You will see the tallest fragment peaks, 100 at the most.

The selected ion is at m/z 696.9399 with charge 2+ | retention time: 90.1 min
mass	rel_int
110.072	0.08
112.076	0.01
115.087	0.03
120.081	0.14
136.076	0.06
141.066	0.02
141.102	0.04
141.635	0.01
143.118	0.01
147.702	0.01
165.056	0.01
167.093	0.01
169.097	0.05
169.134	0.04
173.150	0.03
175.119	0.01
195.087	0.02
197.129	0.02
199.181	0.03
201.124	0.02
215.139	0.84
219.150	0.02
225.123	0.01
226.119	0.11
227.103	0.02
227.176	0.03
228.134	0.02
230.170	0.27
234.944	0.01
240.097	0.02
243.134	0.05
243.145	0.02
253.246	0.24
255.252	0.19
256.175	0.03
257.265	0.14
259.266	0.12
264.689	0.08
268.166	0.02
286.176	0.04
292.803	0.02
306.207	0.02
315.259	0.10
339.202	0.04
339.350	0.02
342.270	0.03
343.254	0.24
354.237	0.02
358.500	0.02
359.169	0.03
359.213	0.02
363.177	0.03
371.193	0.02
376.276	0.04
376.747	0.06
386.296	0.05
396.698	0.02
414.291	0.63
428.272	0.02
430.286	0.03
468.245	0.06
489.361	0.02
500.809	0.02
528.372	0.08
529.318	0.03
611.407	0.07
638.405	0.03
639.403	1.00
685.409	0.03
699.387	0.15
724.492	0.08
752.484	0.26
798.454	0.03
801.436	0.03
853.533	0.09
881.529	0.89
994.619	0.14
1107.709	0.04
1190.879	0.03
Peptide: (+229.16)-LAPQLEILAPV (0.99)
PTMs: a TMT 6/10/11-plex tag on the N-terminus
Formula: C63[13C]4H114N13[15N]O17
Bond coverage: 8 of 10
Neutral mass: 1391.865 Da
Peptide ends: one end was not made by the enzyme
Order not shown by the fragments: P3-Q4, P10-V11
Fragment annotation:
141.102,internal-AP-CO
169.097,internal-AP
197.129,y2-H2O
199.181,internal-IL-CO
215.139,y2
225.123,internal-LE-H2O
226.119,internal-PQ
227.176,internal-IL
230.170,cleaved tag
243.134,internal-LE
268.166,y3-H2O
286.176,y3
315.259,a1
339.202,internal-PQL
343.254,b1
371.193,internal-QLE
386.296,a2
414.291,b2
468.245,internal-PQLE
611.407,a4
639.403,b4
724.492,a5
752.484,b5
853.533,a6
881.529,b6
994.619,b7

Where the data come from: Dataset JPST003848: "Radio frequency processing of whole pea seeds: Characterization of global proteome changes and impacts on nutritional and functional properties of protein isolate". The biological source of the sample is Lathyrus oleraceus subsp. oleraceus. Conditions of this sample: material: seed protein isolate. Proteins were cut into peptides with trypsin. The peptides were measured on Q Exactive.